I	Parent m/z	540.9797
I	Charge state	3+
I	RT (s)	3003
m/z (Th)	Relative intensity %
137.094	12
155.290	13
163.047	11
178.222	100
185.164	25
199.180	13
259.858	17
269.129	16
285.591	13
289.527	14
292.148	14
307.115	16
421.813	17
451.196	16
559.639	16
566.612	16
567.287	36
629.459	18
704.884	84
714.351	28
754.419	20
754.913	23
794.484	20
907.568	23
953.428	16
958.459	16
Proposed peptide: IVTRPLGGLFSFGTR
Probability: 90%
Formula: C75H121N21O19
Intensity explained: 39%
Precursor neutral mass: 1619.917 Da
Marked peaks: {"567.287": "y5", "714.351": "y6", "704.884": "y13^2+", "754.419": "y14^2+", "794.484": "b8", "907.568": "b9", "185.164": "a2"}

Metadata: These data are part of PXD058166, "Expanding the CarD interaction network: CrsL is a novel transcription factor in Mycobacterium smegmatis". Sampled organism(s): Mycolicibacterium smegmatis. Conditions of this sample: material: cells; genotype: CarD-FLAG; treatment: anhydrotetracycline induction; dose: 1 ng/mL anhydrotetracycline; time: stationary phase (24 h); medium: Middlebrook 7H9 with 0.2% glycerol and 0.05% Tween 80; extract: anti-FLAG immunoprecipitation eluate. enzyme=trypsin. Mass spectrometer: Orbitrap Fusion Lumos. Fragmentation method: HCD.